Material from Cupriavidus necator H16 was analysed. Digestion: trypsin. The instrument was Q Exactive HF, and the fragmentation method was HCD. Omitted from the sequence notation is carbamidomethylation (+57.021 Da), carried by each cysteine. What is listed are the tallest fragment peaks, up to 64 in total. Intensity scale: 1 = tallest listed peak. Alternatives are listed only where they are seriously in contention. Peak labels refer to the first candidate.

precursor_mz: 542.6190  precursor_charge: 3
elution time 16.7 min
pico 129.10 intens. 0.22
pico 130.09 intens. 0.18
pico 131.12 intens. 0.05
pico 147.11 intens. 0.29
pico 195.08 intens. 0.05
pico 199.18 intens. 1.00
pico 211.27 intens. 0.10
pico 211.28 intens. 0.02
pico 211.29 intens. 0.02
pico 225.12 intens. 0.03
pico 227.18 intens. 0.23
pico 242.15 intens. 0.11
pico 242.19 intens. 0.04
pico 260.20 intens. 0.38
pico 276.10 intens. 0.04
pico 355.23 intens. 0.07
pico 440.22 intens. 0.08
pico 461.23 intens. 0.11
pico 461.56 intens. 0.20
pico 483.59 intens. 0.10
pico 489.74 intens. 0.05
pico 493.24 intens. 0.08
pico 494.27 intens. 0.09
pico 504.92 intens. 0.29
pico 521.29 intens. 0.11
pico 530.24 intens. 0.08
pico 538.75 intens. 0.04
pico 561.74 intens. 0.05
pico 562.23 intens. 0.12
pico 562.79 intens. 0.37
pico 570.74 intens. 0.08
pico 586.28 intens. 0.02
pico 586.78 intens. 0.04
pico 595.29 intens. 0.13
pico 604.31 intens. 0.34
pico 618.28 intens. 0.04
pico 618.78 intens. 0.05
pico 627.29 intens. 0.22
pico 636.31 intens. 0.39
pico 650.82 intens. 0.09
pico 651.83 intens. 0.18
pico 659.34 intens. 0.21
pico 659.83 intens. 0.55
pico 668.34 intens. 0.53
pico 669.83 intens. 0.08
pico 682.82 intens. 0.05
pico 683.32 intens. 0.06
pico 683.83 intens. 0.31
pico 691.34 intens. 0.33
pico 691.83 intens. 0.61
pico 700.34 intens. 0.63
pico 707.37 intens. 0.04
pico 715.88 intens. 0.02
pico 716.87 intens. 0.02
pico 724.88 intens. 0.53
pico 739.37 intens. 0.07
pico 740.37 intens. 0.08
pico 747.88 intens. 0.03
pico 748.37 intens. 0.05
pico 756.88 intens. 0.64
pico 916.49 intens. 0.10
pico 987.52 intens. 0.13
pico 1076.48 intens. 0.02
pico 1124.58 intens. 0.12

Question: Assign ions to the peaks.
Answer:
y1: 147.11
y2: 260.20
y7: 916.49
y8: 987.52
y8^2: 494.27
y9: 1124.58
y9^2: 562.79
y10^2: 636.31
y11^2: 700.34
y12^2: 756.88
y12^3: 504.92
b2: 227.18
b3: 355.23
b11^2: 683.83
b12^2: 740.37
y1-H2O: 129.10
y1-NH3: 130.09
y2-H2O: 242.19
y10-CH4SO^2: 604.31
y11-CH4SO^2: 668.34
y11-H2O^2: 691.34
y11-NH3^2: 691.83
y12-CH4SO^2: 724.88
y12-H2O^2: 747.88
y12-NH3^2: 748.37
a2: 199.18
precursor-CH4SO^3: 521.29
internal LQ: 242.15
internal QM(ox): 276.10

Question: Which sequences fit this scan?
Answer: ILQM(ox)HANQREEIK
Certainty: confident, 99%